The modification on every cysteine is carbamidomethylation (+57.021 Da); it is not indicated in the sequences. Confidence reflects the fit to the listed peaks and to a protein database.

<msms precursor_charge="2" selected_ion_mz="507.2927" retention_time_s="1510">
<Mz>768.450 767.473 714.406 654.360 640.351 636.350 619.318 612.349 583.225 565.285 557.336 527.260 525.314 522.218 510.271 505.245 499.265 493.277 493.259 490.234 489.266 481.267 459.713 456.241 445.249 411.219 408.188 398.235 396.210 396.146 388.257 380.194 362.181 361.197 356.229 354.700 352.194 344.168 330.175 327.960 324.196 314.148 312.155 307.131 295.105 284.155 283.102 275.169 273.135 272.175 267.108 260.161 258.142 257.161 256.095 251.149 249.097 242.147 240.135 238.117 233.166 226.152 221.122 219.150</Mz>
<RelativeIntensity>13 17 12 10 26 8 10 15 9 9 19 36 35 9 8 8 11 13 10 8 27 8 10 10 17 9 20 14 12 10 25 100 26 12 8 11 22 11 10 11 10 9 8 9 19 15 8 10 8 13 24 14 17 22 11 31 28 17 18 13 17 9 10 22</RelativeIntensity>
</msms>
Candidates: {"VFIEHLQK": "fairly confident"}
Cleavages seen: 4 of 7; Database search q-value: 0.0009; Observed mass: 1012.571 Da; Cleavage: one end was not made by the enzyme; Stretches of unproven order: V1-I3, Q7-K8
Fragment assignments: [(219.150, "a2"), (257.161, "y2-H2O"), (258.142, "y2-NH3"), (275.169, "y2"), (388.257, "y3"), (489.266, "b4"), (525.314, "y4"), (636.350, "y5-H2O"), (654.360, "y5")]

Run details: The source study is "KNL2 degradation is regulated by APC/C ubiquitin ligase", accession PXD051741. The sample was obtained from Arabidopsis thaliana. The sample: extract: IgG bead affinity purification, in-gel tryptic digest. Protease: trypsin. Data were collected on maXis.